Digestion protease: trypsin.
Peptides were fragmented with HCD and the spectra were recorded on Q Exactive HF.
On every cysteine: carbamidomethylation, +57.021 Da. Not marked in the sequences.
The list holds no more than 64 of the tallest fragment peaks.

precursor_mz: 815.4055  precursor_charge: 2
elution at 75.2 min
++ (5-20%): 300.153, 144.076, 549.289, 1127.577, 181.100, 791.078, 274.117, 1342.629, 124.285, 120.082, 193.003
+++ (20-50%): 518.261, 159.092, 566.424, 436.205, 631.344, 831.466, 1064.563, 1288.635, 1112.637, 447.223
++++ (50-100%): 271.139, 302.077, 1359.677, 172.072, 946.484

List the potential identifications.
NGVADNIDTVIAGNEK (99%)

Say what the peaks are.
144.076 -> a2 | 172.072 -> b2 | 271.139 -> b3 | 447.223 -> y4 | 518.261 -> y5 | 631.344 -> y6 | 831.466 -> y8 | 946.484 -> y9 | 1288.635 -> y12 | 1342.629 -> y13-NH3 | 1359.677 -> y13